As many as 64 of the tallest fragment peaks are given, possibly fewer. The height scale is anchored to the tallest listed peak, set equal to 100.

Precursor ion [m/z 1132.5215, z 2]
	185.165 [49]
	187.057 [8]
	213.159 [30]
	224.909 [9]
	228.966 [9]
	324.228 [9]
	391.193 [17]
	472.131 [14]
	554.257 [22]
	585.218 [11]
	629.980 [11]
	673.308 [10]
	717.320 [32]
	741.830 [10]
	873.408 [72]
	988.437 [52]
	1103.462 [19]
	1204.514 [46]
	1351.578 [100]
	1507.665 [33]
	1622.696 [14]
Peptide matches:
  LVLSDNDGVFTDN[Deamidated]GVYYSER | very high, 99%
Mods: deamidation on N13
Formula: C99H146N24O37
Theoretical neutral mass: 2263.0281 Da
Matched intensity: 84%
Cleavages seen: 11 of 19
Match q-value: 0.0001
Assignments: 185.165 is a2; 213.159 is b2; 391.193 is y3; 554.257 is y4; 717.320 is y5; 873.408 is y7; 988.437 is y8; 1103.462 is y9; 1204.514 is y10; 1351.578 is y11; 1507.665 is y13; 1622.696 is y14

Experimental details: Organism of origin: Chlorobaculum tepidum TLS. Sample conditions: material: whole cell lysate; time: 20 hours post incubation. Cleavage enzyme: trypsin. Fragmentation = HCD.